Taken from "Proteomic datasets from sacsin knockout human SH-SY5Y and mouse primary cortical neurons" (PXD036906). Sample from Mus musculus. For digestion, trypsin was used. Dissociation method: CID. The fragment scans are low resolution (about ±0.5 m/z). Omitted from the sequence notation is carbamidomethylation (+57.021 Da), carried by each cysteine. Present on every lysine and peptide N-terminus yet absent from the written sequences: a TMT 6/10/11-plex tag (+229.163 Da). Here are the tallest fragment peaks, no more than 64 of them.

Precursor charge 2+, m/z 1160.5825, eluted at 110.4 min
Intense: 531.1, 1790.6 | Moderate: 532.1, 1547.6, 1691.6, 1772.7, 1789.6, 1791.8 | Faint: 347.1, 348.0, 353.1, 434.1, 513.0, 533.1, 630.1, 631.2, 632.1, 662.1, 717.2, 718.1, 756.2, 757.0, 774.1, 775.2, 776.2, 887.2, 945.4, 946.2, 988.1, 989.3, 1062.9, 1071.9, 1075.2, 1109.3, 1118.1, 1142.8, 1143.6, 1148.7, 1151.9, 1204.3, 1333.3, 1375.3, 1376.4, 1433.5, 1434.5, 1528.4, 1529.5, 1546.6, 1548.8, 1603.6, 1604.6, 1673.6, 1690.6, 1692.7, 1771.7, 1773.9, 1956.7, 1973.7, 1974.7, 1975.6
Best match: FADVLGLEEETLGSVPSPAC
Chance of being right: 0.99
Mods: only the fixed ones | Chemical formula: C99[13C]4H163N22[15N]O35S | Calculated mass: 2319.1507 Da | Measured neutral mass: 2319.150 Da | Cleavage: one end was not made by the enzyme | Order not fixed by the main ion series: F1-L7, E8-T11, P16-S17, P18-C20
Fragment matches: 347.1 = y3, 531.1 = y5, 532.1 = y5 isotope, 630.1 = y6, 631.2 = y6 isotope, 756.2 = y8-H2O, 757.0 = y8-H2O isotope, 774.1 = y8, 887.2 = y9, 945.4 = b7, 1546.6 = b12, 1603.6 = b13, 1690.6 = b14, 1771.7 = b15-H2O, 1772.7 = b15-NH3, 1773.9 = b15-NH3 isotope, 1789.6 = b15